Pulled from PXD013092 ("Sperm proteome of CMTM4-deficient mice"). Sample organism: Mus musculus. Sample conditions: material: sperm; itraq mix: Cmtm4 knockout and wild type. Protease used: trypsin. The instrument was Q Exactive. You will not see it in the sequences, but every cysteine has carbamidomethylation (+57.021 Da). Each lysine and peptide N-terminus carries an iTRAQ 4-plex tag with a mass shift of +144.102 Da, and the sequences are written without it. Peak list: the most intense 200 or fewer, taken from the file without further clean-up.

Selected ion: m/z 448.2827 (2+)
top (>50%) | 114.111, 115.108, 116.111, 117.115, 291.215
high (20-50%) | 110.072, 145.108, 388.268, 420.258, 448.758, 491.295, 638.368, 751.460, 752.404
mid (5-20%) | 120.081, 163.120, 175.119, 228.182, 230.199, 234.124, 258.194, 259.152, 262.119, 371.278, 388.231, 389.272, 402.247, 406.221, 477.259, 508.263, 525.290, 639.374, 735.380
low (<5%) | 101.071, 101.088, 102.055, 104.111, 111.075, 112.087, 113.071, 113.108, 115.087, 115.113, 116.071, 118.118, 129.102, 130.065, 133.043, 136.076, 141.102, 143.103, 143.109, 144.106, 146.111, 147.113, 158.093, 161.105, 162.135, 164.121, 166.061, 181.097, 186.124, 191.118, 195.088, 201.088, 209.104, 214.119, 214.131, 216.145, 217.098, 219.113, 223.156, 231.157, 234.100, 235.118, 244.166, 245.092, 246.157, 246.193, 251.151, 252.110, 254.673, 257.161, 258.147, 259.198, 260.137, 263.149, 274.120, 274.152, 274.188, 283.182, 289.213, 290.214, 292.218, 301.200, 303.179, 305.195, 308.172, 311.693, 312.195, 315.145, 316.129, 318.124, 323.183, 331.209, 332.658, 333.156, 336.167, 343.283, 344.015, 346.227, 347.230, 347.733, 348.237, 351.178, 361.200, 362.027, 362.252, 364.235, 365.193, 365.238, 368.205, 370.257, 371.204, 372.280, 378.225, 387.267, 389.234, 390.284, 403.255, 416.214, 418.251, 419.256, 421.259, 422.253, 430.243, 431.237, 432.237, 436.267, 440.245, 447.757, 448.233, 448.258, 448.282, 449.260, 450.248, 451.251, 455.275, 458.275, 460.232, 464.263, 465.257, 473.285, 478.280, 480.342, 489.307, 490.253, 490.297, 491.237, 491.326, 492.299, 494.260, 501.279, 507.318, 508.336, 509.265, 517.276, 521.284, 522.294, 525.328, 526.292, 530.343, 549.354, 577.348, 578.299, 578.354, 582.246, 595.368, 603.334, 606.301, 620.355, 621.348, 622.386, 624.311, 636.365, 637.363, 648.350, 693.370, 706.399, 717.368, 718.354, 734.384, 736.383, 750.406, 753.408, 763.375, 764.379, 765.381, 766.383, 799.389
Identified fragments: y1 +R = 175.12; y2 +V = 274.19; y3 +G = 331.21; y4 +G = 388.23; y5 +H = 525.29; y5^2+ = 263.15; y6 +I = 638.37; b1 +L = 258.19; b2 +I = 371.28; b3 +H = 508.34; b4^2+ +G = 283.18; b5 +G = 622.39; b5^2+ = 311.69; y1-NH3 = 158.09; y2-NH3 = 257.16; y4-NH3 = 371.20; y5-NH3 = 508.26; y6-NH3 = 621.35; a1 = 230.20; a2 = 343.28; a3 = 480.34; p^2+ = 448.28; int. GGV = 214.12; int. HGG = 252.11; int. IHG = 308.17; int. HGGV = 351.18; int. IHGG = 365.19; immonium H = 110.07; immonium R-NH3 = 112.09; whole tag = 145.11; reporter = 114.11; reporter = 115.11; reporter = 115.11; reporter = 116.11; reporter = 117.12; immonium H 13C = 111.08; reporter 13C = 118.12; whole tag 13C = 146.11; b1 13C = 259.20; b5^2+ 13C = 312.20; b2 13C = 372.28; y4 13C = 389.23; y5-NH3 13C = 509.27; y5 13C = 526.29; y6 13C = 639.37
Top hit: LIHGGVR
P(correct): 98%
Not ruled out: none close
Modified residues: only the fixed ones | Elemental formula: C37[13C]3H70N13[15N]O9 | Calculated mass: 894.5521 Da | Error: -1.4 ppm | Explained intensity: 53% | Backbone bonds with an ion: 6 of 6 | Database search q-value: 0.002 | Protein match: Glycerol-3-phosphate dehydrogenase, mitochondrial (Gpd2, Q64521) | Residues: 114-120 | Species: Mus musculus | Measured neutral mass: 894.551 Da